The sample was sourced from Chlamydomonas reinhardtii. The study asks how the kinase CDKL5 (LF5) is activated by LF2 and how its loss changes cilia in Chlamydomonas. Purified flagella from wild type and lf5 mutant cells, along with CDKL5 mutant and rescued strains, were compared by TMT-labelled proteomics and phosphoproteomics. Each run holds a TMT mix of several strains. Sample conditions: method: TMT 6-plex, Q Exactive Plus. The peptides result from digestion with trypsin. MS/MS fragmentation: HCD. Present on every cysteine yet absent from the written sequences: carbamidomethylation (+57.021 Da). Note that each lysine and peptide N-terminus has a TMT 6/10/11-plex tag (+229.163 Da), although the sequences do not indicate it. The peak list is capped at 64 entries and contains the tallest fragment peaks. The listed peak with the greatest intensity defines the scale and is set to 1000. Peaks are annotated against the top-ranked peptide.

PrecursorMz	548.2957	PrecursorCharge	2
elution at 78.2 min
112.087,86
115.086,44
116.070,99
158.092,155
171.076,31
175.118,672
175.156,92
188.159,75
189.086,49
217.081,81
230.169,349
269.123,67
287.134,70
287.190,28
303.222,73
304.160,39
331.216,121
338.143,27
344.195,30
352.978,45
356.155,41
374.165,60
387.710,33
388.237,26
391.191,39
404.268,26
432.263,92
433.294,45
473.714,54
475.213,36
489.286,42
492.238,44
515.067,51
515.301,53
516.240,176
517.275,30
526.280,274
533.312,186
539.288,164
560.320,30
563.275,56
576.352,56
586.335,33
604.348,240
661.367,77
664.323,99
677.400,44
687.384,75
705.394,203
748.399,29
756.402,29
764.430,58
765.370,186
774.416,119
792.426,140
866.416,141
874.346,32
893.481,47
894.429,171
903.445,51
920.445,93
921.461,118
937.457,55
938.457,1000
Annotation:
mz,ion
175.118,y1 +R
304.160,y2 +E
391.191,y3 +S
492.238,y4 +T
563.275,y5 +A
664.323,y6 +T
765.370,y7 +T
331.216,b1 +T
432.263,b2 +T
533.312,b3 +T
604.348,b4 +A
705.394,b5 +T
792.426,b6 +S
921.461,b7 +E
158.092,y1-NH3
287.134,y2-NH3
374.165,y3-NH3
475.213,y4-NH3
515.301,b3-H2O
586.335,b4-H2O
687.384,b5-H2O
774.416,b6-H2O
303.222,a1
404.268,a2
576.352,a4
677.400,a5
764.430,a6
539.288,precursor-H2O(2+)
171.076,internal-TS-H2O
189.086,internal-TS
217.081,internal-SE
112.087,immonium R-NH3
230.169,cleaved tag
Sequences that fit:
1. TTTATSER	confident
Modifications: only the fixed ones
Formula: C41[13C]4H79N12[15N]O18
Explained intensity: 56%
Bonds covered: 7 of 7
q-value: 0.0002
Residues the ladder does not order: none